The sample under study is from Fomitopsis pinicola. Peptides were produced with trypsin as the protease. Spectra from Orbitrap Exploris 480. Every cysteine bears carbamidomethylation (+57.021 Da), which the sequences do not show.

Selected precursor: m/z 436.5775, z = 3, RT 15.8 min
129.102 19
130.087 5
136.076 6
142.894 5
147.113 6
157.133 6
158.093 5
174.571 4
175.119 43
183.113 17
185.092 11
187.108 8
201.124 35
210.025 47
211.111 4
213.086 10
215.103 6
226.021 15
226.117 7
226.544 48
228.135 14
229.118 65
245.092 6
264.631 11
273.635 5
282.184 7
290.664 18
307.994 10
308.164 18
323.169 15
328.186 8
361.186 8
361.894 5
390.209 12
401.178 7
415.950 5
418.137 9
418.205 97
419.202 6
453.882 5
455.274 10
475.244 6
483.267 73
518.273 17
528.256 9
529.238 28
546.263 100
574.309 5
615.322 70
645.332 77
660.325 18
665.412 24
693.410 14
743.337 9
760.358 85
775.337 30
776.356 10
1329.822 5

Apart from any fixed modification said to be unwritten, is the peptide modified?
Modifications to report: none.

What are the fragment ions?
175.119	y1
390.209	y3
518.273	y4
615.322	y5
308.164	y5(2+)
483.267	b5
290.664	b6(2+)
693.410	b7
158.093	y1-NH3
455.274	a5
665.412	a7

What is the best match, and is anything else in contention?
ARPSAPLPQSQR [0.99]

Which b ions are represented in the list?
b5, b6 and b7.

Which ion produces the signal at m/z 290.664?
Peak at m/z 290.664, assigned b6(2+): the first 6 residues (ARPSAP), charge 2+.